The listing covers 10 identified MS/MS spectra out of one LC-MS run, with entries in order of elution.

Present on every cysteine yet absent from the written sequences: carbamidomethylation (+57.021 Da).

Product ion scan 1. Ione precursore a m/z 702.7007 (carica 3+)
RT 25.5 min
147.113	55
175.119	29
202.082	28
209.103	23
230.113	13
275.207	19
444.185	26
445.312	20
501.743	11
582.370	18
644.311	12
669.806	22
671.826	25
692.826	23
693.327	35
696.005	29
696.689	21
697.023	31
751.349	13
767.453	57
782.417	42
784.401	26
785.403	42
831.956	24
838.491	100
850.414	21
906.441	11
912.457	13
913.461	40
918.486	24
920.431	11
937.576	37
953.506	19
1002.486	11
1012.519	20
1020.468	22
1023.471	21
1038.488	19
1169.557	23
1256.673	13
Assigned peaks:
| m/z | ion |
|---|---|
| 147.113 | y1 |
| 275.207 | y2 |
| 445.312 | y4 |
| 582.370 | y5 |
| 767.453 | y7 |
| 838.491 | y8 |
| 1256.673 | y12 |
| 782.417 | y15++ |
| 831.956 | y16++ |
| 202.082 | b2 |
| 444.185 | b4 |
| 751.349 | b7 |
| 850.414 | b8 |
| 1038.488 | b10 |
| 920.431 | b9-NH3 |
| 1020.468 | b10-H2O |
| 696.689 | prec-H2O+++ |
| 697.023 | prec-NH3+++ |
| 209.103 | internal-HA |
Peptide call: NSNQVHAVSTMVAGQHGIKK
ID confidence: firm
Alternative assignments: none found
Mods: none
Backbone bonds with an ion: 12 of 19
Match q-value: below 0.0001
Protein's organism: Nasonia vitripennis
Stretches of unproven order: N1-S2, N3-Q4, H6-A7, S9-T10, M11-V12, G14-Q15, G17-I18

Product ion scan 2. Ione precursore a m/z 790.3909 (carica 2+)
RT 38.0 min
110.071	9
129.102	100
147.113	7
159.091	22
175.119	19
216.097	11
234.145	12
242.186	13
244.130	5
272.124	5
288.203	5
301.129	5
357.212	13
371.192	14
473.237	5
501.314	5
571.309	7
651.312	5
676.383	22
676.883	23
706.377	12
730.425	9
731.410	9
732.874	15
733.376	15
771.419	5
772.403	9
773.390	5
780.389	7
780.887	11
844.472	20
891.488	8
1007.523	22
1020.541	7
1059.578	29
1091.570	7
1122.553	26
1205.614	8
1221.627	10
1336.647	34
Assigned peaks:
| m/z | ion |
|---|---|
| 234.145 | y2 |
| 706.377 | y6 |
| 891.488 | y8 |
| 1020.541 | y9 |
| 1091.570 | y10 |
| 1205.614 | y11 |
| 159.091 | Imm-W |
Peptide call: STWNAEGKPEFVKS
ID confidence: good
Alternative assignments: none found
Mods: none
Backbone bonds with an ion: 6 of 13
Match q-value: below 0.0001
Protein's organism: Nasonia vitripennis
Stretches of unproven order: S1-W3, G7-K8, P9-V12, K13-S14
Likely also present: IKDVDYNTQLNVR/2 at m/z 789.42, with y1 175.119, b2 242.186, b3 357.212, y4 501.314, b5 571.309, y6 730.425, y8 1007.523, y9 1122.553, y10 1221.627, y11 1336.647

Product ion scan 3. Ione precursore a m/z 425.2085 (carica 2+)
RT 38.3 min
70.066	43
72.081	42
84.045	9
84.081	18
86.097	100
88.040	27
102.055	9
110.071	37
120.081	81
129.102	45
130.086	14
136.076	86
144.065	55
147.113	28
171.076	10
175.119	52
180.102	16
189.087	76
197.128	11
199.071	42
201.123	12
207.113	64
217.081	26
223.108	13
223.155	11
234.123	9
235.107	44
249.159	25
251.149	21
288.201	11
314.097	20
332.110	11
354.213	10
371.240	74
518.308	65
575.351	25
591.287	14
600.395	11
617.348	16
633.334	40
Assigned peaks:
| m/z | ion |
|---|---|
| 175.119 | y1 |
| 371.240 | y3 |
| 518.308 | y4 |
| 633.334 | y5 |
| 217.081 | b2 |
| 332.110 | b3 |
| 354.213 | y3-NH3 |
| 199.071 | b2-H2O |
| 314.097 | b3-H2O |
| 88.040 | a1 |
| 189.087 | a2 |
| 197.128 | internal-PV |
| 70.066 | Imm-P |
| 72.081 | Imm-V |
| 120.081 | Imm-F |
Peptide call: DTDFPVR
ID confidence: firm
Alternative assignments: none found
Mods: none
Backbone bonds with an ion: 4 of 6
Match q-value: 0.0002
Stretches of unproven order: D1-T2, P5-V6

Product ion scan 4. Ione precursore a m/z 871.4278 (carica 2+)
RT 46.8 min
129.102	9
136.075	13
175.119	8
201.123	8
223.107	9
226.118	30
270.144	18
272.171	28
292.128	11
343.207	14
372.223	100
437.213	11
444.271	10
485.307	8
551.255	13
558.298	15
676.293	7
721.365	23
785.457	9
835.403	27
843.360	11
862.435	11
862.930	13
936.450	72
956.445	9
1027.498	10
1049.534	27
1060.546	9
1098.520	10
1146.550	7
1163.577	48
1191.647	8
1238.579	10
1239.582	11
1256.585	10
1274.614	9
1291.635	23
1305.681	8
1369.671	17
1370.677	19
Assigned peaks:
| m/z | ion |
|---|---|
| 175.119 | y1 |
| 272.171 | y2 |
| 343.207 | y3 |
| 558.298 | y5 |
| 721.365 | y6 |
| 835.403 | y7 |
| 936.450 | y8 |
| 1049.534 | y9 |
| 1163.577 | y10 |
| 1291.635 | y11 |
| 201.123 | b2 |
| 1146.550 | y10-NH3 |
| 1274.614 | y11-NH3 |
| 270.144 | b3-H2O |
| 676.293 | b6-NH3 |
| 292.128 | internal-YQ |
| 136.075 | Imm-Y |
Peptide call: ISSYQNLTNYNTAPR
ID confidence: firm
Alternative assignments: none found
Mods: none
Backbone bonds with an ion: 11 of 14
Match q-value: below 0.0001
Stretches of unproven order: I1-S2, S3-Y4, N11-T12
Likely also present: LGEHNYELAASALPQK/2 at m/z 870.95, with y3 372.223, b4 437.213, y4 485.307, b5 551.255, b7 843.360, b8 956.445, b10 1098.520, b12 1256.585, b13 1369.671

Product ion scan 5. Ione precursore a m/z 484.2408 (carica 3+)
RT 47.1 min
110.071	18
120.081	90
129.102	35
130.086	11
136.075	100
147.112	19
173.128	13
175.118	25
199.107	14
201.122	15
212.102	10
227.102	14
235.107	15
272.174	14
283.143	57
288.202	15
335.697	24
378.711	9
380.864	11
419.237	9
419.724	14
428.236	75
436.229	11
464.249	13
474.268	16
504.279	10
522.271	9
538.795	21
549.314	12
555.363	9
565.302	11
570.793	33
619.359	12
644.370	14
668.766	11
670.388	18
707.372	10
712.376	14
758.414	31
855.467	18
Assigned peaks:
| m/z | ion |
|---|---|
| 175.118 | y1 |
| 288.202 | y2 |
| 619.359 | y5 |
| 378.711 | y6++ |
| 522.271 | y9++ |
| 570.793 | y10++ |
| 380.864 | y10+++ |
| 555.363 | y5-CH4SO |
| 538.795 | y10-CH4SO++ |
| 283.143 | a2 |
| 199.107 | internal-PE-CO |
| 227.102 | internal-PE |
| 110.071 | Imm-H |
| 120.081 | Imm-F |
| 136.075 | Imm-Y |
Peptide call: FYPESAHALM(ox)LR
ID confidence: firm
Alternative assignments: none found
Mods: oxidation on M10
Backbone bonds with an ion: 6 of 11
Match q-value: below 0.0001
Protein's organism: Nasonia vitripennis
Stretches of unproven order: F1-Y2, E4-A6, A8-M10

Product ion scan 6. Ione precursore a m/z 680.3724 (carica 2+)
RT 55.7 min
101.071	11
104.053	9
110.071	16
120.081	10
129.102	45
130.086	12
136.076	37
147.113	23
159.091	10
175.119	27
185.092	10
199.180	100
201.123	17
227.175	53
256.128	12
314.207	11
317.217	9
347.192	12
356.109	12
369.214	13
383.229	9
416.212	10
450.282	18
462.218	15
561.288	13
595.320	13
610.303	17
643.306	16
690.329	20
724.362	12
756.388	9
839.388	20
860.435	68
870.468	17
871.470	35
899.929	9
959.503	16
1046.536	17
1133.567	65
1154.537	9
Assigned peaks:
| m/z | ion |
|---|---|
| 147.113 | y1 |
| 347.192 | y3 |
| 462.218 | y4 |
| 561.288 | y5 |
| 690.329 | y6 |
| 860.435 | y8 |
| 959.503 | y9 |
| 1046.536 | y10 |
| 1133.567 | y11 |
| 227.175 | b2 |
| 314.207 | b3 |
| 129.102 | y1-H2O |
| 130.086 | y1-NH3 |
| 383.229 | b4-H2O |
| 199.180 | a2 |
| 201.123 | internal-LS |
Peptide call: ILSSVGIEVDAEK
ID confidence: firm
Alternative assignments: none found
Mods: none
Backbone bonds with an ion: 9 of 12
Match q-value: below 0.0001
Protein's organism: Nasonia vitripennis
Stretches of unproven order: G6-I7, A11-E12

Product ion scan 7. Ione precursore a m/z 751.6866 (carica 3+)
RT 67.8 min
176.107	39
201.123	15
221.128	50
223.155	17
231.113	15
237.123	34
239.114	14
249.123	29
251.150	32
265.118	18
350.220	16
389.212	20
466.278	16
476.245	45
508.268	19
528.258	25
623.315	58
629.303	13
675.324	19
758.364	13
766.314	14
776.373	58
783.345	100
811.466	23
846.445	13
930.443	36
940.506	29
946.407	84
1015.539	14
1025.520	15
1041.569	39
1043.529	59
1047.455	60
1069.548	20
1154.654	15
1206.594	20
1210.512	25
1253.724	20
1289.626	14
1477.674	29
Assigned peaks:
| m/z | ion |
|---|---|
| 389.212 | y3 |
| 476.245 | y4 |
| 623.315 | y5 |
| 783.345 | y6 |
| 946.407 | y7 |
| 1047.455 | y8 |
| 1210.512 | y9 |
| 1477.674 | y12 |
| 249.123 | b2 |
| 675.324 | b6 |
| 776.373 | b7 |
| 930.443 | b9 |
| 1043.529 | b10 |
| 1206.594 | b11 |
| 766.314 | y6-NH3 |
| 231.113 | b2-H2O |
| 758.364 | b7-H2O |
| 1025.520 | b10-H2O |
| 1289.626 | b12-H2O |
| 221.128 | a2 |
| 1015.539 | a10 |
| 237.123 | internal-YT-CO |
| 239.114 | internal-HT |
| 265.118 | internal-YT |
Peptide call: FTFAAHTPGIYTYCFSNQK
ID confidence: firm
Alternative assignments: none found
Mods: only the fixed ones
Backbone bonds with an ion: 11 of 18
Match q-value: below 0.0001
Protein's organism: Nasonia vitripennis
Stretches of unproven order: F1-T2, F3-H6, P8-G9, N17-K19

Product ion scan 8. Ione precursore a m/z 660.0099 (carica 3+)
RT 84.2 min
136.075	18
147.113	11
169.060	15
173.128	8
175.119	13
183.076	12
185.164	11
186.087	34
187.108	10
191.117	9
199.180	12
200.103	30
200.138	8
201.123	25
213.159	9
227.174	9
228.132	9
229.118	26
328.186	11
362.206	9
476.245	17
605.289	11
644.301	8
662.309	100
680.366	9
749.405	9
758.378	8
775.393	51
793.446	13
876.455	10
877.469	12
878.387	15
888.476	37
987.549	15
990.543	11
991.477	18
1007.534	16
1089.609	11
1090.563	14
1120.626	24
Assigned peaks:
| m/z | ion |
|---|---|
| 147.113 | y1 |
| 362.206 | y4 |
| 476.245 | y5 |
| 605.289 | y6 |
| 662.309 | y7 |
| 775.393 | y8 |
| 888.476 | y9 |
| 987.549 | y10 |
| 186.087 | b2 |
| 878.387 | b8 |
| 991.477 | b9 |
| 187.108 | y2-NH3 |
| 644.301 | y7-H2O |
| 169.060 | b2-NH3 |
| 185.164 | internal-LV-CO |
| 199.180 | internal-IL-CO |
| 213.159 | internal-LV |
| 227.174 | internal-IL |
Peptide call: GQFTDSEILVLLGENGTGK
ID confidence: firm
Alternative assignments: none found
Mods: none
Backbone bonds with an ion: 10 of 18
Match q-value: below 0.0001
Protein's organism: Nasonia vitripennis
Stretches of unproven order: G1-Q2, F3-I8, G16-G18

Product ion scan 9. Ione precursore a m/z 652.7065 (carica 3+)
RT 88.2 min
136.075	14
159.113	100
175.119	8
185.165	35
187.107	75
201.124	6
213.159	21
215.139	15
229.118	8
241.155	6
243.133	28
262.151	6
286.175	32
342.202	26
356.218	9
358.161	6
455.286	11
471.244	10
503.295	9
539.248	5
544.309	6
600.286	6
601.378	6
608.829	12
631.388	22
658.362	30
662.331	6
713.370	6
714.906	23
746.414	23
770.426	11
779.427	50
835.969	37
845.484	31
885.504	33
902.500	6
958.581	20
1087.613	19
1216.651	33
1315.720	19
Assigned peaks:
| m/z | ion |
|---|---|
| 175.119 | y1 |
| 262.151 | y2 |
| 503.295 | y4 |
| 631.388 | y5 |
| 746.414 | y6 |
| 845.484 | y7 |
| 1087.613 | y9 |
| 544.309 | y9++ |
| 1216.651 | y10 |
| 608.829 | y10++ |
| 1315.720 | y11 |
| 658.362 | y11++ |
| 714.906 | y12++ |
| 779.427 | y13++ |
| 835.969 | y14++ |
| 885.504 | y15++ |
| 187.107 | b2 |
| 286.175 | b3 |
| 770.426 | y13-H2O++ |
| 159.113 | a2 |
| 185.165 | internal-VI-CO |
| 201.124 | internal-IS |
| 213.159 | internal-VI |
| 215.139 | internal-IE-CO |
| 229.118 | internal-VE |
| 243.133 | internal-IE |
| 342.202 | internal-VIE |
| 356.218 | internal-IEI |
| 358.161 | internal-VEE |
| 455.286 | internal-VIEI |
| 471.244 | internal-EIVE |
Peptide call: SVVIEIVEEIVDKQISR
ID confidence: firm
Alternative assignments: none found
Mods: none
Backbone bonds with an ion: 13 of 16
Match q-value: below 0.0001
Stretches of unproven order: S1-V2, E9-I10, Q14-I15

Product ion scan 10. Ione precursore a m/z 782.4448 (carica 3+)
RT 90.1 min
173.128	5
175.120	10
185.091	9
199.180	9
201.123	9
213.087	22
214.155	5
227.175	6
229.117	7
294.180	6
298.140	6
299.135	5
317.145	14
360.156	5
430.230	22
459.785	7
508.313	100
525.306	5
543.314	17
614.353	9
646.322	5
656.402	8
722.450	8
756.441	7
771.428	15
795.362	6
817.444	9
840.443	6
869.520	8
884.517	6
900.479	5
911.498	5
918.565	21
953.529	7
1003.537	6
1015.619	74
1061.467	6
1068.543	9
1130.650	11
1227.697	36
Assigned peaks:
| m/z | ion |
|---|---|
| 722.450 | y6 |
| 918.565 | y8 |
| 459.785 | y8++ |
| 1015.619 | y9 |
| 508.313 | y9++ |
| 1130.650 | y10 |
| 1227.697 | y11 |
| 614.353 | y11++ |
| 317.145 | b3 |
| 430.230 | b4 |
| 543.314 | b5 |
| 656.402 | b6 |
| 771.428 | b7 |
| 884.517 | b8 |
| 299.135 | b3-H2O |
| 525.306 | b5-H2O |
| 953.529 | b9-H2O |
| 173.128 | internal-LS-CO |
| 185.091 | internal-PD-CO |
| 199.180 | internal-II-CO |
| 201.123 | internal-LS |
| 213.087 | internal-PD |
| 227.175 | internal-II |
| 229.117 | internal-LD |
| 294.180 | internal-PPV |
| 360.156 | internal-FPD |
Peptide call: TSQIILDLSFPDPPVTFTLIK
ID confidence: good
Alternative assignments: none found
Mods: none
Backbone bonds with an ion: 11 of 20
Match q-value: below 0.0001
Stretches of unproven order: T1-Q3, S9-F10, P14-V15, T16-K21

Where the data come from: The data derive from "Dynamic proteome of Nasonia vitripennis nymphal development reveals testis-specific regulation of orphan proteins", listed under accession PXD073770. organism=Nasonia vitripennis. The peptides result from digestion with trypsin. Instrument used: Q Exactive HF.